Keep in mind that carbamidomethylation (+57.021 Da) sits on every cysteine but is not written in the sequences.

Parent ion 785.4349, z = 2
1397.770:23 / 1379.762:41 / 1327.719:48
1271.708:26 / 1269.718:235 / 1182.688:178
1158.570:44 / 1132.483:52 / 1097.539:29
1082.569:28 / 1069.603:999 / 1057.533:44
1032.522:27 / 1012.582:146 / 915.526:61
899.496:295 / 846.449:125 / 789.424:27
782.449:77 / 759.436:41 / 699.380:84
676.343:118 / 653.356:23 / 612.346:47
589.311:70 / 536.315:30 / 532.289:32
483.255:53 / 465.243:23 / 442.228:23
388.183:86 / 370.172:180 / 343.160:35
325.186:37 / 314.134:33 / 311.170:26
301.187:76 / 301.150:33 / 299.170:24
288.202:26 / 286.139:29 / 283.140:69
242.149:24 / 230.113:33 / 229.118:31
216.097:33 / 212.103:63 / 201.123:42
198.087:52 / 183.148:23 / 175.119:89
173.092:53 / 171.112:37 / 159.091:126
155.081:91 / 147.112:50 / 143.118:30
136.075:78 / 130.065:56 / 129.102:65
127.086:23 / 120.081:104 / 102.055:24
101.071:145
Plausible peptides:
1. ATQSIGLLSYTFLR | 99%
Elemental formula: C72H116N18O21
Calculated monoisotopic mass: 1568.8562 Da
Error: -0.6 ppm
Explained intensity: 67%
Bond coverage: 10 of 13
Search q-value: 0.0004
Fragment matches:
m/z 101.071: imm Q
m/z 120.081: imm F
m/z 136.075: imm Y
m/z 143.118: internal IG-28
m/z 155.081: b2-18
m/z 171.112: internal IG
m/z 173.092: b2
m/z 175.119: y1
m/z 198.087: internal QS-18
m/z 201.123: internal SI
m/z 212.103: internal TQ-18
m/z 216.097: internal QS
m/z 230.113: internal TQ
m/z 283.140: b3-18
m/z 288.202: y2
m/z 301.150: b3
m/z 370.172: b4-18
m/z 388.183: b4
m/z 483.255: b5-18
m/z 536.315: y4
m/z 653.356: b7-18
m/z 699.380: y5
m/z 899.496: y7
m/z 1012.582: y8
m/z 1069.603: y9
m/z 1182.688: y10
m/z 1269.718: y11
m/z 1379.762: y12-18
m/z 1397.770: y12

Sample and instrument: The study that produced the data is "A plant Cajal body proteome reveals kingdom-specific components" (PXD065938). The sample was obtained from Nicotiana benthamiana. Sample conditions: material: leaf nuclear fractions and isolated Cajal bodies; extract: fluorescence-activated sorted nuclei and particles, crosslink reversed; method: label-free, Orbitrap Exploris 480, top20 HCD; pooled peak list. Peptides were produced with trypsin as the protease. Processing: isotope clusters collapsed and converted to charge 1; other peaks left as measured.